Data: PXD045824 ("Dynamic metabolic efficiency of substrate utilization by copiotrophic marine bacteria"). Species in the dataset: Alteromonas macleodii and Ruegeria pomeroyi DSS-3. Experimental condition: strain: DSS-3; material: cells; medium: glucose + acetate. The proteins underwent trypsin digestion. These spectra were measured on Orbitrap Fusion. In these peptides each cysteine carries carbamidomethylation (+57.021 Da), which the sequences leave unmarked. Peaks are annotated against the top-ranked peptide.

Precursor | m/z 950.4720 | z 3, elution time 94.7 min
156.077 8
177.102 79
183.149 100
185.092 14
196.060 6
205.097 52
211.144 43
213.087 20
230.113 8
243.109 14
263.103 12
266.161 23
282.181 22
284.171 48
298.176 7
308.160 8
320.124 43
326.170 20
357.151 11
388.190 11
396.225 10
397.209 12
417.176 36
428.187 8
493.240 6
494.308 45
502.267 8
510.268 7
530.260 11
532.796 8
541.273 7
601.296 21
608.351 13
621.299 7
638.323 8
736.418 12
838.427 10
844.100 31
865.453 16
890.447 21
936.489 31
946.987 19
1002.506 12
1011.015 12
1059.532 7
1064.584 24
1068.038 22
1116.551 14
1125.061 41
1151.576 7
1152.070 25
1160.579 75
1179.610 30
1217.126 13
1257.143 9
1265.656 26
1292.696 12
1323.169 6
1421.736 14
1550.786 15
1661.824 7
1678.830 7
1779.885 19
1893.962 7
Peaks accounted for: a2 = 177.102; int(PI-CO) = 183.149; int(DP-CO) = 185.092; b2 = 205.097; int(PI) = 211.144; int(DP) = 213.087; int(TQ) = 230.113; int(NQ) = 243.109; int(FD) = 263.103; y2-H2O = 266.161; int(PIA) = 282.181; y2 = 284.171; b3 = 320.124; int(DPI) = 326.170; int(NNQ) = 357.151; int(PIAN) = 396.225; int(DPIA) = 397.209; b4 = 417.176; int(ANNQ) = 428.187; y4 = 494.308; a5 = 502.267; int(PIANN) = 510.268; b5 = 530.260; y9++ = 532.796; b6 = 601.296; y5 = 608.351; int(PIANNQ) = 638.323; y22+++ = 844.100; y7 = 865.453; y15++ = 890.447; y8 = 936.489; y16++ = 946.987; y17-NH3++ = 1002.506; y17++ = 1011.015; y18-NH3++ = 1059.532; y9 = 1064.584; y18++ = 1068.038; y19-NH3++ = 1116.551; y19++ = 1125.061; y20-H2O++ = 1151.576; y20-NH3++ = 1152.070; y20++ = 1160.579; y10 = 1179.610; y21++ = 1217.126; y22-NH3++ = 1257.143; y22++ = 1265.656; y11 = 1292.696; y23++ = 1323.169; y12 = 1421.736; y13 = 1550.786; y14-NH3 = 1661.824; y14 = 1678.830; y15 = 1779.885
Best match: GFDPIANNQLTQEEIDKAEQNPLHK - confident, 99%
Formula: C123H193N35O43
Precursor error: -1.7 ppm
Cleavages seen: 20 of 24
Order taken from the database: G1-F2, E19-Q20, P22-L23, H24-K25